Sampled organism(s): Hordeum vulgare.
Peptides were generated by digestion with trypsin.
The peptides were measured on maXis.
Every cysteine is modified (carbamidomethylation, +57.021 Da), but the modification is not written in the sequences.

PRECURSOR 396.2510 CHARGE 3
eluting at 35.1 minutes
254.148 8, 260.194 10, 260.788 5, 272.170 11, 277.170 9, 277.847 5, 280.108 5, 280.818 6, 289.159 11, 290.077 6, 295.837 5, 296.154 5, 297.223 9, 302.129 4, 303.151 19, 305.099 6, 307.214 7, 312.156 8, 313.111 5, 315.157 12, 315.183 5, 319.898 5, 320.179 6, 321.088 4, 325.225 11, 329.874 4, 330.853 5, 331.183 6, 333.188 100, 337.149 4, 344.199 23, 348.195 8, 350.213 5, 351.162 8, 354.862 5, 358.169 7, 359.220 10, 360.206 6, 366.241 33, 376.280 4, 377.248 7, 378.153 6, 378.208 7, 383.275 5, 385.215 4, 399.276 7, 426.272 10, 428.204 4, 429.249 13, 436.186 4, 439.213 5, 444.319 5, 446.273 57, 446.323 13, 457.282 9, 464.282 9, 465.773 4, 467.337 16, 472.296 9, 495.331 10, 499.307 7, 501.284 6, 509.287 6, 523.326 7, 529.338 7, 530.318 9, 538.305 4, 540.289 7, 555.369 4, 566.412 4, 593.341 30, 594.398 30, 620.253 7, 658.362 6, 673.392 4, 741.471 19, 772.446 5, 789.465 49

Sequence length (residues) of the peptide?
The peptide has 11 residues.

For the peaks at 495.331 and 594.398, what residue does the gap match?
Measured gap 99.067 versus residue mass 99.068: a match to valine (V).

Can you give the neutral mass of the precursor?
1185.731 Da [(m/z − 1.00728) × 3].

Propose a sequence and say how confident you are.
VGIKPVFLTGR
Reliability: 0.95

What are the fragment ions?
333.19 y3, 446.27 y4, 789.47 y7, 594.40 b6, 593.34 y5, 344.20 internal PVF, 741.47 b7, 467.34 a5, 429.25 y4-NH3, 325.23 internal KPV, 495.33 b5, 457.28 internal PVFL, 472.30 internal KPVF

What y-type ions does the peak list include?
y3, y4, y5 and y7.

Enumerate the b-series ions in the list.
b5, b6 and b7.

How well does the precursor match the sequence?
Compared with the calculated m/z (396.2484), the error amounts to +6.6 ppm.